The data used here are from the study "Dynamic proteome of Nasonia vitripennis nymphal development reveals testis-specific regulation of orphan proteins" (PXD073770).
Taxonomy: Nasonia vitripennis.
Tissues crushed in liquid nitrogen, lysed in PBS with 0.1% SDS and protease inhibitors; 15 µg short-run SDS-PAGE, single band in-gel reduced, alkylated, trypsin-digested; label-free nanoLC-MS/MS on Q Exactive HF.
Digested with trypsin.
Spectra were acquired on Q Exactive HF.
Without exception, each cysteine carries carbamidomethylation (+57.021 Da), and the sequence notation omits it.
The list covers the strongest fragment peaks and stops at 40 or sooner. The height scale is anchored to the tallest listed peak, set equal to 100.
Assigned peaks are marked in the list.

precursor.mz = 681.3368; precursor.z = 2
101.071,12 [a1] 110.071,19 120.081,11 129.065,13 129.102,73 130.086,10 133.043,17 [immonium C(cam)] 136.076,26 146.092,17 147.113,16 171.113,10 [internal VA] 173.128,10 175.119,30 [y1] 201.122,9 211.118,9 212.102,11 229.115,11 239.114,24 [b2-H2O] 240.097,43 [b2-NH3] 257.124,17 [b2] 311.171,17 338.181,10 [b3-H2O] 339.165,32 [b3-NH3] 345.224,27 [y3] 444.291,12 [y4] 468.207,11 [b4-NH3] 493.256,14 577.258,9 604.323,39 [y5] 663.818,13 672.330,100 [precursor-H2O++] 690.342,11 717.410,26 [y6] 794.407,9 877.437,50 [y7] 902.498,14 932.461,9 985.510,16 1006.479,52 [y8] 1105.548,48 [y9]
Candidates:
1. QQVECLCVAVR - 99%
Mods: only the fixed ones
Elemental formula: C55H96N18O18S2
Calculated monoisotopic mass: 1360.6591 Da
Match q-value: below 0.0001
Source protein: AIMP2 thioredoxin-like domain-containing protein (100121495, A0A7M7LKF4)
Residues: 86-96
Species: Nasonia vitripennis
Neutral mass: 1360.659 Da